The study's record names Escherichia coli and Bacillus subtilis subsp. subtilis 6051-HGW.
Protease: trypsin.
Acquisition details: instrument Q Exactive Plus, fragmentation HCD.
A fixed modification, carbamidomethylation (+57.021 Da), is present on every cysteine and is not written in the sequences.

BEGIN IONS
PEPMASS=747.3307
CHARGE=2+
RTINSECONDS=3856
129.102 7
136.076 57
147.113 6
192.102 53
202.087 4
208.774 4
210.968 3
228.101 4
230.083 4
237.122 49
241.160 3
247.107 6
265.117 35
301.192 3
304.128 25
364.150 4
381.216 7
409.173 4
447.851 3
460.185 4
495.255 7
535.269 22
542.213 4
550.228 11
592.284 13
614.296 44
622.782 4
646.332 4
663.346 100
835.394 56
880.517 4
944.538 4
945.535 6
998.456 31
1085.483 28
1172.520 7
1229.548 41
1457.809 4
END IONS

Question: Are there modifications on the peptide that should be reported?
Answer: None to report.

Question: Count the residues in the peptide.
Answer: It has 14 residues.

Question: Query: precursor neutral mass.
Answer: Result 1492.647 Da; calc: (m/z − 1.00728) × 2.

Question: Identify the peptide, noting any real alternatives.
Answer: YTGSSYGDPANSFK (confidence 99%)

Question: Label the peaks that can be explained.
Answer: y1-H2O = 129.102; immonium Y = 136.076; y1 = 147.113; a2 = 237.122; b2-H2O = 247.107; b2 = 265.117; b3-H2O = 304.128; y3 = 381.216; b4 = 409.173; y4 = 495.255; y6 = 663.346; y8 = 835.394; y9 = 998.456; y10 = 1085.483; y11 = 1172.520; y12 = 1229.548

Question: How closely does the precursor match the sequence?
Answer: By calculation the m/z is 747.3308, which means an error of -0.1 ppm.

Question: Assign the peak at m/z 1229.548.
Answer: m/z 1229.548 is labelled y12, which refers to the last 12 residues (GSSYGDPANSFK), charge 1+.

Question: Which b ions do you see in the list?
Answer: b2 and b4.